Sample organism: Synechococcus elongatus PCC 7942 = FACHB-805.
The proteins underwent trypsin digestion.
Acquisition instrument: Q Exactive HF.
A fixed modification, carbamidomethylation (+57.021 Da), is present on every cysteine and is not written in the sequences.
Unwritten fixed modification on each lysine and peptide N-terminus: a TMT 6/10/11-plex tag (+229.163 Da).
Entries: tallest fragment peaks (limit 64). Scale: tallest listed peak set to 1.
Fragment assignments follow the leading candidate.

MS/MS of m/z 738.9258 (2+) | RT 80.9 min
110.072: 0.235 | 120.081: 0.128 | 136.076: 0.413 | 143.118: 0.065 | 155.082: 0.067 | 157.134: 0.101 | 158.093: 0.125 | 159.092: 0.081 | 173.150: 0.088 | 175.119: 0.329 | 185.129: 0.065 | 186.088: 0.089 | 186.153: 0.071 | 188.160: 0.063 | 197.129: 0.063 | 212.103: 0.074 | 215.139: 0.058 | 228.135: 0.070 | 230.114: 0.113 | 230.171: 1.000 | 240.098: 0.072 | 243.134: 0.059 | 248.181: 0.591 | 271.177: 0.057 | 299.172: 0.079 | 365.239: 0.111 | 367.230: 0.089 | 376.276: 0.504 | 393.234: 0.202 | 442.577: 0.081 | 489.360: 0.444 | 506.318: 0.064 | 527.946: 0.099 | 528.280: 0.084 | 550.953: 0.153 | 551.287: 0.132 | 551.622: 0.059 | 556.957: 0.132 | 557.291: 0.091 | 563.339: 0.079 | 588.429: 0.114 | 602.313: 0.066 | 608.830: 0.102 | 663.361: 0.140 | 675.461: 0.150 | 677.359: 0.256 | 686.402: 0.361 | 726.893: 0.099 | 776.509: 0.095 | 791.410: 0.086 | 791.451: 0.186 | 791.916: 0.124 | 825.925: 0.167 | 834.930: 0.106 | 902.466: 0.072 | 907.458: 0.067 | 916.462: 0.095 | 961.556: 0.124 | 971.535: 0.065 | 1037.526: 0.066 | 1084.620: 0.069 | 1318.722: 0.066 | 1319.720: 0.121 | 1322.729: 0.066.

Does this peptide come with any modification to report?
Negative.

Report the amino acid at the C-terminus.
Arginine, written R.

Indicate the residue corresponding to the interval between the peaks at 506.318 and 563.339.
Taking the difference yields 57.021, in agreement with glycine (G), residue mass 57.021.

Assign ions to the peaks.
y1 (175.119) | y6 (686.402) | y9 (971.535) | y10 (1084.620) | b1 (393.234) | b2 (506.318) | b3 (563.339) | b5 (791.451) | b7 (961.556) | y1-NH3 (158.093) | y2-NH3 (271.177) | a1 (365.239) | immonium Y (136.076) | whole tag (230.171)

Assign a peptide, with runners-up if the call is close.
* YLGIDLGPMIR (near certain, 99%)

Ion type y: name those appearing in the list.
y1, y6, y9 and y10.

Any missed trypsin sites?
The peptide contains none.

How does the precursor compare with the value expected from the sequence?
Calculated m/z: 738.9259; error: -0.2 ppm.

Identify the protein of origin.
Ribose-phosphate pyrophosphokinase (prs, Q59988), residues 40 to 50 (shared; other genes: 1).